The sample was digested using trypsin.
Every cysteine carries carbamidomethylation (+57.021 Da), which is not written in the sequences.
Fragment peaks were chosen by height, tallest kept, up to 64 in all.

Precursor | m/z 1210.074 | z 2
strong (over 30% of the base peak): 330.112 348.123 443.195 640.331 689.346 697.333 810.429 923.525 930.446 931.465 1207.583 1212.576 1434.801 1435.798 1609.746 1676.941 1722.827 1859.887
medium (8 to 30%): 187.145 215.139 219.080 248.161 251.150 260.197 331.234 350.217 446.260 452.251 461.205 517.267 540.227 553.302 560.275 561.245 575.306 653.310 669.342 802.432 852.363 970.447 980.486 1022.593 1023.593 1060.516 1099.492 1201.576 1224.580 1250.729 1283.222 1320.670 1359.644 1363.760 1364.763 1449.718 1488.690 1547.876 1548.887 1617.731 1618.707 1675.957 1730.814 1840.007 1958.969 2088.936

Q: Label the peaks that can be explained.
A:
mz,ion
260.197,y2 +LK
331.234,y3 +A
446.260,y4 +D
575.306,y5 +E
689.346,y6 +N
802.432,y7 +I
931.465,y8 +E
1060.516,y9 +E
1207.583,y10 +F
1320.670,y11 +I
1449.718,y12 +E
1609.746,y13 +C
1722.827,y14 +L
1859.887,y15 +H
930.446,y15++
1958.969,y16 +V
348.123,b3 +DMT
461.205,b4 +I
560.275,b5 +V
697.333,b6 +H
970.447,b8 +LC
1099.492,b9 +E
1212.576,b10 +I
1359.644,b11 +F
1488.690,b12 +E
1617.731,b13 +E
1730.814,b14 +I
2088.936,b17 +NED
330.112,b3-H2O
443.195,b4-H2O
219.080,a2
669.342,a6
1201.576,parent-NH3++
187.145,internal-TI-CO
215.139,internal-TI
251.150,internal-HL
350.217,internal-IVH
540.227,internal-HLCE

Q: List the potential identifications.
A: DMTIVHLCEIFEEINEDALK
How sure: very likely

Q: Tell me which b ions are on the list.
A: b3, b4, b5, b6, b8, b9, b10, b11, b12, b13, b14 and b17.

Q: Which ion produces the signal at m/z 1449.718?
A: The ion at m/z 1449.718 is y12, corresponding to the last 12 residues (EIFEEINEDALK), charge 1+.